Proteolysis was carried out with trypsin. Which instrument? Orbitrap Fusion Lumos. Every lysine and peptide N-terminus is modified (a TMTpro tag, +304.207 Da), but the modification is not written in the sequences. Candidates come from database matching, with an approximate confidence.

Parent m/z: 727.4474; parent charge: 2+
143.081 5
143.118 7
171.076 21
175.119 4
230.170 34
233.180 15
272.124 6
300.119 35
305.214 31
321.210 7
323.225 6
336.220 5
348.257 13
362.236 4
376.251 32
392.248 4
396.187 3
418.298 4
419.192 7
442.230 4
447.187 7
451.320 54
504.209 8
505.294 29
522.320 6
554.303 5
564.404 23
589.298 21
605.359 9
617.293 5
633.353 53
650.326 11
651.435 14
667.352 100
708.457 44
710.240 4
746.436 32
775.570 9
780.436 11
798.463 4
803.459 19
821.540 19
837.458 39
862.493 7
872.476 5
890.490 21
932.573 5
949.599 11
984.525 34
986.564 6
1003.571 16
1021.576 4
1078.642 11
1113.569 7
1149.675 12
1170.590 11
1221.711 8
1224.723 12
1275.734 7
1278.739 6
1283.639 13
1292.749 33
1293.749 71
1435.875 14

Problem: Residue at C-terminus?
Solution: That is lysine (K).

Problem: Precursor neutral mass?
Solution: Applying (m/z − 1.00728) × 2 yields 1452.880 Da.

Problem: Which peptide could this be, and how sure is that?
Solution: AEQLGSLK
Posterior probability: 99%

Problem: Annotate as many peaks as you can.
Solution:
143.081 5 ?
143.118 7 ?
171.076 21 ?
175.119 4 ?
230.170 34 ?
233.180 15 ?
272.124 6 ?
300.119 35 ?
305.214 31 tag ion
321.210 7 ?
323.225 6 ?
336.220 5 ?
348.257 13 a1
362.236 4 ?
376.251 32 b1
392.248 4 ?
396.187 3 ?
418.298 4 ?
419.192 7 ?
442.230 4 ?
447.187 7 ?
451.320 54 y1
504.209 8 ?
505.294 29 b2
522.320 6 ?
554.303 5 ?
564.404 23 y2
589.298 21 ?
605.359 9 a3
617.293 5 ?
633.353 53 b3
650.326 11 ?
651.435 14 y3
667.352 100 ?
708.457 44 y4
710.240 4 ?
746.436 32 b4
775.570 9 ?
780.436 11 ?
798.463 4 ?
803.459 19 b5
821.540 19 y5
837.458 39 ?
862.493 7 a6
872.476 5 b6-H2O
890.490 21 b6
932.573 5 y6-NH3
949.599 11 y6
984.525 34 ?
986.564 6 ?
1003.571 16 b7
1021.576 4 ?
1078.642 11 y7
1113.569 7 ?
1149.675 12 ?
1170.590 11 ?
1221.711 8 ?
1224.723 12 ?
1275.734 7 ?
1278.739 6 ?
1283.639 13 ?
1292.749 33 ?
1293.749 71 ?
1435.875 14 ?

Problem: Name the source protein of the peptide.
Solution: Nuclear pore complex protein Nup133 (Nup133, Q8R0G9), residues 1127 to 1134.